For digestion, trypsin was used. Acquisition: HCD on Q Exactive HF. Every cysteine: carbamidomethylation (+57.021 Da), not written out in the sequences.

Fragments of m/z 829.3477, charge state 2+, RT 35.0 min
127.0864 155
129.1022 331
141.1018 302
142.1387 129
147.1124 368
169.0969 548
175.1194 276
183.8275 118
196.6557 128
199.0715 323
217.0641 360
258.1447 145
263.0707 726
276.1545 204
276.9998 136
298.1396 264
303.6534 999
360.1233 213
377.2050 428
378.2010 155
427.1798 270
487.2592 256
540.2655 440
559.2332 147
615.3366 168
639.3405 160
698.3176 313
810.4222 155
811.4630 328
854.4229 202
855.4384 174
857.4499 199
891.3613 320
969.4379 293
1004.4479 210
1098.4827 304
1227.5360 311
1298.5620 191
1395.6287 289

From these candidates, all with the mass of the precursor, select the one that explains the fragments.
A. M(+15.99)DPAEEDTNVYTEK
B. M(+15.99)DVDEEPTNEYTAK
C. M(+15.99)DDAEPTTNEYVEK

It is A, M(+15.99)DPAEEDTNVYTEK. Totals of matched b and y ions: 14 for A, 4 for B and 5 for C.

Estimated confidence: 99%
Peaks accounted for: 129.1022 [y(1)-H2O+], 141.1018 [PA-CO internal], 147.1124 [y(1)+], 169.0969 [PA internal], 199.0715 [b(2)-CH4SO+], 258.1447 [y(2)-H2O+], 263.0707 [b(2)+], 276.1545 [y(2)+], 298.1396 [PAE internal], 360.1233 [b(3)+], 377.2050 [y(3)+], 427.1798 [PAEE internal], 540.2655 [y(4)+], 639.3405 [y(5)+], 698.3176 [y(12)++], 854.4229 [y(7)+], 969.4379 [y(8)+], 1098.4827 [y(9)+], 1227.5360 [y(10)+], 1298.5620 [y(11)+], 1395.6287 [y(12)+]